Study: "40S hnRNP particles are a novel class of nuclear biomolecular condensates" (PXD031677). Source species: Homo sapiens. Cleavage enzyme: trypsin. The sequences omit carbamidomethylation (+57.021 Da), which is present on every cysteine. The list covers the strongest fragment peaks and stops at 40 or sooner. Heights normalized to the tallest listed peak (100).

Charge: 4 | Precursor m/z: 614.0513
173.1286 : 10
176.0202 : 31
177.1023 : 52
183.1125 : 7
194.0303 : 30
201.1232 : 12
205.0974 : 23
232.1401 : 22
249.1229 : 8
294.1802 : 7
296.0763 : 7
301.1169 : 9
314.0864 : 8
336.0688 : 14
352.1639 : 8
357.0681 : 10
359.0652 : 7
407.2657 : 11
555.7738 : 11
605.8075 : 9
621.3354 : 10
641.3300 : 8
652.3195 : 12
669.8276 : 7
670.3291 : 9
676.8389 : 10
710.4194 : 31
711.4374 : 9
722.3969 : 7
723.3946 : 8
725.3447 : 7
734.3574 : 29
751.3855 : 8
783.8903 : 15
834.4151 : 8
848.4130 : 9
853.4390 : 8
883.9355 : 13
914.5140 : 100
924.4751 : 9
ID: FGFVTYATVEEVDAAMNARPHK (90%)
Modified residues: none
Elemental formula: C110H165N29O33S
Mass error: -3.4 ppm
Explained intensity: 31%
Backbone bonds with an ion: 10 of 21
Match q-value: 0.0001
Neutral mass: 2452.176 Da
Residues whose order the peaks leave open: F1-G2, V4-A7, E11-V12, D13-A14, N17-K22
Identified fragments:
y6: 722.3969
y7: 853.4390
y8: 924.4751
y10++: 555.7738
y12++: 669.8276
y13++: 734.3574
y14++: 783.8903
y15++: 834.4151
b2: 205.0974
b3: 352.1639
y13-H2O++: 725.3447
a2: 177.1023
y12++ iso1: 670.3291